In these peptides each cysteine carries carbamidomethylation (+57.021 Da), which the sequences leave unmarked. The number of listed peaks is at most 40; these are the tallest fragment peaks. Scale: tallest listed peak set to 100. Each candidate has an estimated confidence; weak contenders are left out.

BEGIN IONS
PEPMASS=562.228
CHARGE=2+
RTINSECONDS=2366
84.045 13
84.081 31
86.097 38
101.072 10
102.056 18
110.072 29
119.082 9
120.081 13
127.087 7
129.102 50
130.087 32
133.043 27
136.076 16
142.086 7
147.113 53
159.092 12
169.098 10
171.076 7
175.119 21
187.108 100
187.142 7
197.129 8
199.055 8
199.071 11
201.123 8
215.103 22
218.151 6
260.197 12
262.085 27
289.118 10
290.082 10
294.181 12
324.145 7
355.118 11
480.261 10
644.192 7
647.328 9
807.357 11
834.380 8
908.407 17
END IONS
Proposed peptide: CECGHWFK - 99%
PTMs: only the fixed ones; Chemical formula: C49H66N14O13S2; Cleavages seen: 4 of 7; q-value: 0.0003; From protein: COX5B-domain-containing protein (cox-5b, P90849); Location: 116-123; Protein's organism: Caenorhabditis elegans; Neutral mass: 1122.441 Da; Order not fixed by the main ion series: C1-E2, C3-H5
Fragment annotation: Imm-E-H2O = 84.045, Imm-K-NH3 = 84.081, Imm-E = 102.056, Imm-H = 110.072, Imm-F = 120.081, y1-H2O = 129.102, y1-NH3 = 130.087, a1 = 133.043, y1 = 147.113, Imm-W = 159.092, a2 = 262.085, b2 = 290.082, y2 = 294.181, internal-CGH = 355.118, y3 = 480.261, b5 = 644.192, y6 = 834.380

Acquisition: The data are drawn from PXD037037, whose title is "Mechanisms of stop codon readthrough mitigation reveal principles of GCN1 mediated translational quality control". Species listed for the study: Caenorhabditis elegans and Homo sapiens. The digesting enzyme was trypsin. Instrument: Q Exactive HF (fragmentation by HCD).